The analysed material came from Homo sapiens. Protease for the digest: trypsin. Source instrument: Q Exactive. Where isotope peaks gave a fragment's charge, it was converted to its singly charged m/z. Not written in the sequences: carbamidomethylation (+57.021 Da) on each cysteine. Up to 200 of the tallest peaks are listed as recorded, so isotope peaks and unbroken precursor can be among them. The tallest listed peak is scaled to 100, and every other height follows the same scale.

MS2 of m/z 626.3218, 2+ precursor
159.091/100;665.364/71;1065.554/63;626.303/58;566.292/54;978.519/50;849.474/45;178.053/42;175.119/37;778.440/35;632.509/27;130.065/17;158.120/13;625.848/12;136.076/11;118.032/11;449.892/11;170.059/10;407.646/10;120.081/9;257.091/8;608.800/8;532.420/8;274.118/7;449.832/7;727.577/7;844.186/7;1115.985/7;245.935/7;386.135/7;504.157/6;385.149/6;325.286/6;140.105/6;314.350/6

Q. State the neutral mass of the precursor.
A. Applying (m/z − 1.00728) × 2 yields 1250.629 Da.

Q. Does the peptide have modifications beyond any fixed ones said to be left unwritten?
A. No, nothing to report.

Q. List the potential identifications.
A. WSEALVLYDR
Confidence: high, 99%

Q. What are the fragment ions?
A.
159.091 → immonium W
665.364 → y5
1065.554 → y9
566.292 → y4
978.519 → y8
849.474 → y7
175.119 → y1
778.440 → y6
136.076 → immonium Y
274.118 → b2
385.149 → b3-H2O

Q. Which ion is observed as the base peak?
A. That's immonium W at m/z 159.091, in other words the immonium ion of tryptophan.

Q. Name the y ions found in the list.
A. y1, y4, y5, y6, y7, y8 and y9.

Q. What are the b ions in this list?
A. b2.